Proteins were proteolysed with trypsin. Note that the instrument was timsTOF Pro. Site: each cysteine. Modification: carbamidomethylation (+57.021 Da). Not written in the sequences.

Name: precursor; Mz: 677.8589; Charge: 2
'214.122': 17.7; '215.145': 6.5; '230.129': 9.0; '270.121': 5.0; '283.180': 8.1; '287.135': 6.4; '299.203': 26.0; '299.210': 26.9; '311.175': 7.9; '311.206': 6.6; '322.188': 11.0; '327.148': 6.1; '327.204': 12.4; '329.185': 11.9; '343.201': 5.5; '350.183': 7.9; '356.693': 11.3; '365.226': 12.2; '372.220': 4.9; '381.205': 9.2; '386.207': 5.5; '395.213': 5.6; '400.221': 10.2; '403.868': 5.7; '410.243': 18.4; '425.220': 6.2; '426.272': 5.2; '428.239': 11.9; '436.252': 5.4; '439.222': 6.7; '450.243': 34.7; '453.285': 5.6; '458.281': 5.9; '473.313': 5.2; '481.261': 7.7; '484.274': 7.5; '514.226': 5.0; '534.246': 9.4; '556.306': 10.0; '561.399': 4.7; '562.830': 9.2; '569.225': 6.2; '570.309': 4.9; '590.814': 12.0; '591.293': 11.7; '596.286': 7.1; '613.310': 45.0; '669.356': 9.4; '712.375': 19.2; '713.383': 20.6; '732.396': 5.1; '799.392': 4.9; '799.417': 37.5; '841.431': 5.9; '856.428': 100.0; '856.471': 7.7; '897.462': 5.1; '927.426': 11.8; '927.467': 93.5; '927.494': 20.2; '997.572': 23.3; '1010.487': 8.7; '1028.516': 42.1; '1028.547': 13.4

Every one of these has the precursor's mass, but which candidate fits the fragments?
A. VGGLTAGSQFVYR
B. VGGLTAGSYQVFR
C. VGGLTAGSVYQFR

Answer: C (VGGLTAGSVYQFR).

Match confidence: near certain
Peak annotations:
214.122,b3
299.210,a4
322.188,y2
327.204,b4
329.185,int GGLT
343.201,int GLTA
410.243,b5-H2O
450.243,y3
556.306,b7
590.814,y11-H2O^2
591.293,y11-NH3^2
596.286,y4-NH3
613.310,y4
669.356,parent-NH3^2
712.375,y5
799.417,y6
856.428,y7
927.467,y8
1010.487,y9-H2O
1028.516,y9